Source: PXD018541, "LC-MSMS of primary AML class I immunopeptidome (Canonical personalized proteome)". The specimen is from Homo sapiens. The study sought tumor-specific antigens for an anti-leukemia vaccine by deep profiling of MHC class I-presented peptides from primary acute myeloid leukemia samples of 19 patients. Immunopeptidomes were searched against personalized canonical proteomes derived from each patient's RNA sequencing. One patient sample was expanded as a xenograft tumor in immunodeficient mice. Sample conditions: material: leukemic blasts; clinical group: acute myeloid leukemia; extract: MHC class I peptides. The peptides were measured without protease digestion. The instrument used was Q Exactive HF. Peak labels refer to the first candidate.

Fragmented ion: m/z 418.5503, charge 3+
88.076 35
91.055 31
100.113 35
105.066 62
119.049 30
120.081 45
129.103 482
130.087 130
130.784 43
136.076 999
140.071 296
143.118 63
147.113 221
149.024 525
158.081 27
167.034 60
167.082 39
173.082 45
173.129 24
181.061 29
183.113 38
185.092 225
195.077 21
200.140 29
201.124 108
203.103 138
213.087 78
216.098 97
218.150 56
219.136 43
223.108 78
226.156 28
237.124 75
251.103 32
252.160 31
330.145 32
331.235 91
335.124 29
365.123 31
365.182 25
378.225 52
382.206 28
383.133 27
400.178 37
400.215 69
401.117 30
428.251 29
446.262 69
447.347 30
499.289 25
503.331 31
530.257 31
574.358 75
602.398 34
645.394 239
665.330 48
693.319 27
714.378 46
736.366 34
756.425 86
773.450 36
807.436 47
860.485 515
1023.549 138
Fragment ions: y1 +K at 147.113, y2 +A at 218.150, y3 +L at 331.235, y4 +D at 446.262, y5 +K at 574.358, y6 +A at 645.394, y7 +Q at 773.450, y8 +S at 860.485, y9 +Y at 1023.549, y1-H2O at 129.103, y1-NH3 at 130.087, y2-H2O at 200.140, y2-NH3 at 201.124, y4-H2O at 428.251, y7-NH3 at 756.425, y7-H2O^2 at 378.225, b2-H2O at 213.087, a2 at 203.103, internal SQ at 216.098, internal YS-CO at 223.108, internal YS at 251.103, imm Y at 136.076
Candidate: ETYSQAKDLAK
Assignment confidence: 0.99
Modified residues: none
Error: -0.7 ppm
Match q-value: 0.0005
From protein: RNA cytosine C(5)-methyltransferase NSUN2 (NSUN2, Q08J23)
Location: 644-654
Order not fixed by the main ion series: E1-T2